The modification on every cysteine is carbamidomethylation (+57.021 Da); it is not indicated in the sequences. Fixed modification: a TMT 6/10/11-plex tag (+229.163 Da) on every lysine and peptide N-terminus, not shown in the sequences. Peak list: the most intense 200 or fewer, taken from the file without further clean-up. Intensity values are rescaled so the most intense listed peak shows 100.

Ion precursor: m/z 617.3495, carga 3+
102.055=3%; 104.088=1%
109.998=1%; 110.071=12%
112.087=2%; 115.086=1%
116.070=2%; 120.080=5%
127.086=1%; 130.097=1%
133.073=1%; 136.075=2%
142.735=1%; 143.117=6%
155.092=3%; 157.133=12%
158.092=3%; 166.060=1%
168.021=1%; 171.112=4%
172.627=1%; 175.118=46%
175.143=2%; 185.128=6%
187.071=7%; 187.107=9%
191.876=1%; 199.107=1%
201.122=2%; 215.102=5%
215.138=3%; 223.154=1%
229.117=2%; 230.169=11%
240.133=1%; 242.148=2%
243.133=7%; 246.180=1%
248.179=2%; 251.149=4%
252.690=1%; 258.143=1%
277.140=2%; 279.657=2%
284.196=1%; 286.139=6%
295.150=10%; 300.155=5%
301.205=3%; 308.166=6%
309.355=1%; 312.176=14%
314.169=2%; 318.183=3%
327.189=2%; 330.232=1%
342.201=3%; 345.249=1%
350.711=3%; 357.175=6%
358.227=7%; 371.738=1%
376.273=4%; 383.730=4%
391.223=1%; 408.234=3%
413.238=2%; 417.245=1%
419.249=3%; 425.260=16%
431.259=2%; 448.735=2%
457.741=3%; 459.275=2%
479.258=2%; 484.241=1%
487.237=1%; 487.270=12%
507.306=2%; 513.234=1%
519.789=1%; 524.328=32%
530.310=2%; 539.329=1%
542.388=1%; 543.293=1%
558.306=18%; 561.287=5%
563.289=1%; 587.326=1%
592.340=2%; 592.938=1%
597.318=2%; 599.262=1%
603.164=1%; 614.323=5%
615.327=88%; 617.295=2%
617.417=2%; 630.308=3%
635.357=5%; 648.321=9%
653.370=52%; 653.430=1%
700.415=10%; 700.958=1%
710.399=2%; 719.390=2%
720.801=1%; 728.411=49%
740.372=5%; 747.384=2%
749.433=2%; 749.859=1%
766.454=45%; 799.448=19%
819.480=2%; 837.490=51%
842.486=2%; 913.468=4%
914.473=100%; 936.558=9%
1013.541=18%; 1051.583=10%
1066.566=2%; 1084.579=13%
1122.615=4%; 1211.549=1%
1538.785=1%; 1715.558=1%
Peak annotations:
- 102.055: E immonium
- 110.071: H immonium
- 112.087: R-NH3 immonium
- 143.117: internal GL-CO
- 157.133: internal LA-CO
- 158.092: y1-NH3+
- 171.112: internal GL
- 175.118: y1+
- 185.128: internal LA
- 187.071: internal AD
- 187.107: internal DV-CO
- 201.122: internal EV-CO
- 215.102: internal DV
- 215.138: internal IE-CO
- 223.154: internal LH-CO
- 229.117: internal EV
- 230.169: whole tag
- 242.148: internal AGL
- 243.133: internal IE
- 251.149: internal LH
- 284.196: internal VAI
- 286.139: internal ADV
- 295.150: y2-NH3+
- 300.155: internal LAD
- 312.176: y2+
- 314.169: internal AIE
- 318.183: y5-H2O++
- 327.189: y5++
- 330.232: a1+
- 342.201: internal IEV
- 357.175: internal GLAD
- 358.227: b1+
- 383.730: y6++
- 408.234: y3-NH3+
- 413.238: internal VAIE
- 419.249: y7++
- 425.260: y3+
- 459.275: a2+
- 479.258: internal EVLH
- 487.270: b2+
- 507.306: y4-NH3+
- 524.328: y4+
- 530.310: a3+
- 558.306: b3+
- 597.318: b4-H2O+
- 615.327: b4+
- 635.357: y5-H2O+
- 653.370: y5+
- 700.415: a5+
- 710.399: b5-H2O+
- 728.411: b5+
- 749.433: y6-NH3+
- 766.454: y6+
- 799.448: b6+
- 819.480: y7-H2O+
- 837.490: y7+
- 914.473: b7+
- 936.558: y8+
- 1013.541: b8+
- 1051.583: y9+
- 1066.566: b9-H2O+
- 1084.579: b9+
- 1122.615: y10+
Suggested sequence: QEAGLADVAIEVLHR (prob. 0.99)
PTMs: only the fixed ones; Calculated monoisotopic mass: 1849.0261 Da; Mass error: +0.3 ppm; Backbone bonds with an ion: 14 of 14; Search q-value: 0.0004; Observed mass: 1849.027 Da

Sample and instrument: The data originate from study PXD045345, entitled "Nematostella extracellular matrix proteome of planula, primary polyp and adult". The sample is from Nematostella vectensis. Experimental condition: material: decellularized mesoglea (extracellular matrix). Enzyme used for proteolysis: trypsin. Instrument: Q Exactive.